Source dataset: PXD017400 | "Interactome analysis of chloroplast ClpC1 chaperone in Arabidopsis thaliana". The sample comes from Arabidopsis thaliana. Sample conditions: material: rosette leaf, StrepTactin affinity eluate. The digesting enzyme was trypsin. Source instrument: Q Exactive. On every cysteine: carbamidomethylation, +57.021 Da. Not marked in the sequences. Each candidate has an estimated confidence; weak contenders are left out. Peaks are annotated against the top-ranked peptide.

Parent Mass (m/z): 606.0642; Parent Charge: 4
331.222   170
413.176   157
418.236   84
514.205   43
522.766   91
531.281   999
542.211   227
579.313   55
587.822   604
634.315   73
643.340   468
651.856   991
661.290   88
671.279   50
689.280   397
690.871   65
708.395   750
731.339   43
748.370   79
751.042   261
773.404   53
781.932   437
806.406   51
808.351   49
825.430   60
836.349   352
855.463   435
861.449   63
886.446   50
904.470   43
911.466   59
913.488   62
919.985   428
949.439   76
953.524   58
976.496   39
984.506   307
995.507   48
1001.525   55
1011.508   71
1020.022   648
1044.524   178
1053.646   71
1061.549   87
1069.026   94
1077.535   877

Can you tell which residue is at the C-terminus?
It is arginine (R).

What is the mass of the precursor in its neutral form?
Neutral mass: 2420.228 Da; formula: (m/z − 1.00728) × 4.

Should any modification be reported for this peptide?
None to report.

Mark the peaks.
y8++ 531.281, y10++ 651.856, y17++ 1077.535, y11++ 708.395, y16++ 1020.022, y9++ 587.822, y10-NH3++ 643.340, y12++ 781.932, y13++ 855.463, y14++ 919.985, int. PDAEEF 689.280, y15++ 984.506, y18+++ 751.042, int. PDAEE 542.211, y8-NH3 1044.524, y2 331.222, y17-NH3++ 1069.026, y8-NH3++ 522.766, y8 1061.549, y6++ 418.236, y16-NH3++ 1011.508, y14-NH3++ 911.466, y9-NH3++ 579.313, y12-NH3++ 773.404, int. PENFKD 731.339

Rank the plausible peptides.
- GIPDAEEFFLQLPENFKDRR	high

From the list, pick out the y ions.
y2, y6, y8, y9, y10, y11, y12, y13, y14, y15, y16, y17 and y18.

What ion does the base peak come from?
The ion observed at m/z 531.281 is y8++. It represents the last 8 residues (PENFKDRR), charge 2+.

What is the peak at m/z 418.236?
m/z 418.236 = y6++; the last 6 residues (NFKDRR), charge 2+.

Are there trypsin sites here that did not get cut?
2; cleavage was missed after K17 and R19.